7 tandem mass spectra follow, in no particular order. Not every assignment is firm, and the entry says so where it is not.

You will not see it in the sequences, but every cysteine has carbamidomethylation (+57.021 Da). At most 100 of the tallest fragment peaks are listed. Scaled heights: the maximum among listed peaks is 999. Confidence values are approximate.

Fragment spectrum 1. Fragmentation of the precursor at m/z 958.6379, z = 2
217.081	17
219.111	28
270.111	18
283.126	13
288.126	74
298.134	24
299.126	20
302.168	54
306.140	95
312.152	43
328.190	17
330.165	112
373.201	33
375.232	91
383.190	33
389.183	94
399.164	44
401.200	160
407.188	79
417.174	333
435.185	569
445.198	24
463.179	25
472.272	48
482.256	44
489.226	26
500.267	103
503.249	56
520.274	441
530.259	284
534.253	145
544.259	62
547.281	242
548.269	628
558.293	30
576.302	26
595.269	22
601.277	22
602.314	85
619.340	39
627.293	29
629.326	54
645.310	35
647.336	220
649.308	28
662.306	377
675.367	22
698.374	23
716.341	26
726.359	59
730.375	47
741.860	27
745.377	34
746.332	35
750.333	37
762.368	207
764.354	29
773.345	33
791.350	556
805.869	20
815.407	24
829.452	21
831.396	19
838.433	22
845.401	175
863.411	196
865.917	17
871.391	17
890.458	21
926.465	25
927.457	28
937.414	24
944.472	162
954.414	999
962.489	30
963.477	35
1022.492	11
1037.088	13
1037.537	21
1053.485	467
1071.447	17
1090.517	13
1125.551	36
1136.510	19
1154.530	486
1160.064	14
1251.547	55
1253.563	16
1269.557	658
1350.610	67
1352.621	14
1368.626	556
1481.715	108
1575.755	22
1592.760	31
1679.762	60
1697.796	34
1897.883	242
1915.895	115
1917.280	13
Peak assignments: none made
Proposed sequence: unknown
Measured neutral mass: 1915.261 Da

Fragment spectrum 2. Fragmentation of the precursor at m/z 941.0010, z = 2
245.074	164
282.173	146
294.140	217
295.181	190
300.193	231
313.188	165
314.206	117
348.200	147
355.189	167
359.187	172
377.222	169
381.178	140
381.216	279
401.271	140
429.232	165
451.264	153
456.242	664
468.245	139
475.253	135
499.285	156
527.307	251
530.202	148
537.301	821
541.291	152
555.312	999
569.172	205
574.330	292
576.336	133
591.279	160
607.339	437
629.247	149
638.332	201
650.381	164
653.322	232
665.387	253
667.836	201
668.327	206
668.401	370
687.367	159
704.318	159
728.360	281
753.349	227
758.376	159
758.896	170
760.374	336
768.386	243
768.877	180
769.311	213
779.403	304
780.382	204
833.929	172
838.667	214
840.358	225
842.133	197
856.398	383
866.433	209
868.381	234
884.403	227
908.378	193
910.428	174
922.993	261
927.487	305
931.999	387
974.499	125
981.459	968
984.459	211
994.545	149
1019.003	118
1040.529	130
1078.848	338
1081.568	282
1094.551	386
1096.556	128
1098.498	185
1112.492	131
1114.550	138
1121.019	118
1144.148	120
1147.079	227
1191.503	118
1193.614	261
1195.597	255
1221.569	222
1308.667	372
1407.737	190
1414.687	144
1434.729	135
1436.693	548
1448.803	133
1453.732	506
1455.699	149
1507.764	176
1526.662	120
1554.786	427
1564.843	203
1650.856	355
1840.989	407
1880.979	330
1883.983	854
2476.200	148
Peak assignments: none made
Proposed sequence: unidentified
Measured neutral mass: 1879.987 Da

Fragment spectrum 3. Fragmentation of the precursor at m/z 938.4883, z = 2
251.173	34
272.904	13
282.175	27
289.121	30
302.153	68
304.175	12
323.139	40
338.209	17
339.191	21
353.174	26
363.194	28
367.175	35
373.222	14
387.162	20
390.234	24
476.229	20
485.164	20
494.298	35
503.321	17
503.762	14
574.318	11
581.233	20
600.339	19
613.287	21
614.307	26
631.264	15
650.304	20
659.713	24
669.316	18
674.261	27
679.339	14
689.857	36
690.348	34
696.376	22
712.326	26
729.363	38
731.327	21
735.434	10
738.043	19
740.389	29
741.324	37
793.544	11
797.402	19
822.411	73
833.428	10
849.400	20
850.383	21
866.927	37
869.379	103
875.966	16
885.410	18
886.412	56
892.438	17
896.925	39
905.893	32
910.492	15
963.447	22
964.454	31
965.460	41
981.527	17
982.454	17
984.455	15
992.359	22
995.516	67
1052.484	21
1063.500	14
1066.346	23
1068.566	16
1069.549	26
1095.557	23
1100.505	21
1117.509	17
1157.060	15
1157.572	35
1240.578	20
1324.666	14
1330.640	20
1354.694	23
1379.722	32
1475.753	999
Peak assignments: y4 (494.298), y6 (735.434), y8 (995.516), y12^2 (689.857), y13 (1475.753), b3 (302.153), y13-18^2 (729.363)
Proposed sequence: MGLVPPGTQMEQLLYAK
Est. probability: 0.25
Other candidates: another sequence or form, 0.75
Measured neutral mass: 1874.962 Da

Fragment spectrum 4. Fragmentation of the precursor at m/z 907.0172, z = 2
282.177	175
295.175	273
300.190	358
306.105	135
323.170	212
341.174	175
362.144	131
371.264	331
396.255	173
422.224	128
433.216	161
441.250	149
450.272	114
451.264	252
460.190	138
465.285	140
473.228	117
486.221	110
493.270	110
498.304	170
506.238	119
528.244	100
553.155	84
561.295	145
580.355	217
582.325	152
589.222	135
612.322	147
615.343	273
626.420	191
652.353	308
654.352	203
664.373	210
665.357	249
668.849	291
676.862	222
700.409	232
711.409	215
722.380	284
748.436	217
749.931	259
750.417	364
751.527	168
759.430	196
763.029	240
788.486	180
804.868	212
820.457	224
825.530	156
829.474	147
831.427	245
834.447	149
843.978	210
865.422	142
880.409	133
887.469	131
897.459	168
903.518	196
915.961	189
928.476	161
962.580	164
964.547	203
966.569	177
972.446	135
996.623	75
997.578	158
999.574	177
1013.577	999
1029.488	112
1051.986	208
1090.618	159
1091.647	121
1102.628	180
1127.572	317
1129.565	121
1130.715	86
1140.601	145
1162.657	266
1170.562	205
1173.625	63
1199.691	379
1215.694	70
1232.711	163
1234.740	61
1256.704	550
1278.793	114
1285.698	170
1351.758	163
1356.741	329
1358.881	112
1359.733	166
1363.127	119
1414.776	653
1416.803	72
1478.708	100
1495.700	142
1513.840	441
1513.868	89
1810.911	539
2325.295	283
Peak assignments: none made
Proposed sequence: unknown
Measured neutral mass: 1812.020 Da

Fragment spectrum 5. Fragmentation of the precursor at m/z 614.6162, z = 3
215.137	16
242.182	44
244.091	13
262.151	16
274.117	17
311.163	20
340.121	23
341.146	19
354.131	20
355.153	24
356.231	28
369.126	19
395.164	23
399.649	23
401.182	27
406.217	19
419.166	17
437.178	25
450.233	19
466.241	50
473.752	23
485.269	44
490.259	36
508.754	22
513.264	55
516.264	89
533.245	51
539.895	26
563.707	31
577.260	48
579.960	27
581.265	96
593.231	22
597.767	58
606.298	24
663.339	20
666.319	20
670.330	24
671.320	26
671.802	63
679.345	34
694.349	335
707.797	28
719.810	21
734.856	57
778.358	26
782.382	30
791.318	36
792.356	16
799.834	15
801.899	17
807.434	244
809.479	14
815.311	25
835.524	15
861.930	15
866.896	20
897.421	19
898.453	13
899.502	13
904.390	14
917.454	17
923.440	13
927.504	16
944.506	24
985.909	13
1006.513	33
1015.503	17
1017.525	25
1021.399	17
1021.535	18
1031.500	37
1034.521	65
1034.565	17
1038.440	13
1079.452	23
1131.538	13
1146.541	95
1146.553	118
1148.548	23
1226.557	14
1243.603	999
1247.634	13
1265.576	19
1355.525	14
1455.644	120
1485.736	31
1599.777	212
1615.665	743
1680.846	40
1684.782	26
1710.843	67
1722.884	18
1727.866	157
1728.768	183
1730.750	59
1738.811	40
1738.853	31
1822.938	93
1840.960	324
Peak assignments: none made
Proposed sequence: no reliable match
Measured neutral mass: 1840.827 Da

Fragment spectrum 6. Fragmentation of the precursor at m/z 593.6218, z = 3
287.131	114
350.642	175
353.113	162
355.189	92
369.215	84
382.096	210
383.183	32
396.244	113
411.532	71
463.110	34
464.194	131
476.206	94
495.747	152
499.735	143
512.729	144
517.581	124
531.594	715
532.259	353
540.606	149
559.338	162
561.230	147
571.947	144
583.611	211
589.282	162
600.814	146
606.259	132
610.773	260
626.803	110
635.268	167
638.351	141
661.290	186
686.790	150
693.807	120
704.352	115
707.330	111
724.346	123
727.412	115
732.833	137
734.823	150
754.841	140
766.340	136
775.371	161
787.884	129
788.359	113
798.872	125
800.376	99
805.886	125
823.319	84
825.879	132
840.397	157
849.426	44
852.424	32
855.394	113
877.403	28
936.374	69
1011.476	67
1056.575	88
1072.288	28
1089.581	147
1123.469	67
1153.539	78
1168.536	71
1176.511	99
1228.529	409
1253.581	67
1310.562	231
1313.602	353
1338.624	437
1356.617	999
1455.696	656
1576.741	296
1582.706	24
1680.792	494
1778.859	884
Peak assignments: none made
Proposed sequence: not identified
Measured neutral mass: 1777.844 Da

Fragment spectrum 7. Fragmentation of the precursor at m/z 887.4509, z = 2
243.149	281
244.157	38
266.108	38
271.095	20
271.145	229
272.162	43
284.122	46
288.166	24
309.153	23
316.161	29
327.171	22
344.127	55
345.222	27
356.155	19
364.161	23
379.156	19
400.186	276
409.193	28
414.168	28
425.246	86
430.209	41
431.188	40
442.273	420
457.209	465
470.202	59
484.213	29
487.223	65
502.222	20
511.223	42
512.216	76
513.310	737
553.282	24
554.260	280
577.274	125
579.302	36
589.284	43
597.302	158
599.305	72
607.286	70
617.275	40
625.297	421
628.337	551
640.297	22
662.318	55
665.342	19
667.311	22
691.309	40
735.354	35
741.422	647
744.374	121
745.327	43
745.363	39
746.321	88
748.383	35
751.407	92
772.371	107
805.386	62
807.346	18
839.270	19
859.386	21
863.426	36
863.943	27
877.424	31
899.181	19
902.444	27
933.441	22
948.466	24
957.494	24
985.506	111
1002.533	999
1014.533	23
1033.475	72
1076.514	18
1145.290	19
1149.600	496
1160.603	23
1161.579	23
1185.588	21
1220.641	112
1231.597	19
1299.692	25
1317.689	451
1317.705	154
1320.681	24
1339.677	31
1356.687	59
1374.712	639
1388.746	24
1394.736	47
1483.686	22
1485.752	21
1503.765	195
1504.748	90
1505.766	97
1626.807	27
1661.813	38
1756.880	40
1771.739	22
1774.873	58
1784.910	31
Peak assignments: none made
Proposed sequence: no peptide assigned
Measured neutral mass: 1772.887 Da

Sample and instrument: The sample under study is from Mus musculus. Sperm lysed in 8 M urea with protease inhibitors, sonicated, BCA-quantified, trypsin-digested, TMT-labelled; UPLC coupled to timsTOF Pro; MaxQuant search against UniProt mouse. The sample was digested using trypsin. Acquired on timsTOF Pro. Fragments with a clear isotope pattern were recalculated as singly charged ions.